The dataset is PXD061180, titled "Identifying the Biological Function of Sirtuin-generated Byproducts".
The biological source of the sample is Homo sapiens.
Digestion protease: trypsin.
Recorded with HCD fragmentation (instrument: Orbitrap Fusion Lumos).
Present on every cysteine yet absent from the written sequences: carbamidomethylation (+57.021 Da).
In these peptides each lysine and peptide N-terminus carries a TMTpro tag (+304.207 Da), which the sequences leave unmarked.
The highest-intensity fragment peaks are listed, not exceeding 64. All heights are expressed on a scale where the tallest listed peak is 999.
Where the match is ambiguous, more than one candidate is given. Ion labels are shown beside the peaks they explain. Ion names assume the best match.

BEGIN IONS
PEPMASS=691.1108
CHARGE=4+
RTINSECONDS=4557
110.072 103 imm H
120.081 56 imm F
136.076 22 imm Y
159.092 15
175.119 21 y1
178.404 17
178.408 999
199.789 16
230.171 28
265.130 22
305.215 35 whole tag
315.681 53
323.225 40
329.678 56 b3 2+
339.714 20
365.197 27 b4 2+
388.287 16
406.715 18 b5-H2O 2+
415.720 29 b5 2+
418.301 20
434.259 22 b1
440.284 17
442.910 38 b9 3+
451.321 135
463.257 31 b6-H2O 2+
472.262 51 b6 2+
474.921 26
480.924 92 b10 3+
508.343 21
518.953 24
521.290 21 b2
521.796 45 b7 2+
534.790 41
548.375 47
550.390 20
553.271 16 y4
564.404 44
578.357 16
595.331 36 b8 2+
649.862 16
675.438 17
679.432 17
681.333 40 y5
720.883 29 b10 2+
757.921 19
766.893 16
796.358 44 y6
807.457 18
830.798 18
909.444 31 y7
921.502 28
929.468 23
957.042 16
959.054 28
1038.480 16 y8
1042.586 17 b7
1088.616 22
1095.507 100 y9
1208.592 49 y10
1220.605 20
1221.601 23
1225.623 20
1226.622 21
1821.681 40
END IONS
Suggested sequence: ESHATLVFHNLLGEIDQQYSR, 99%
Modified residues: only the fixed ones
Mass error: -0.5 ppm
Bond coverage: 18 of 20
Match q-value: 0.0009
Measured neutral mass: 2760.414 Da
Residues the ladder does not order: Q18-S20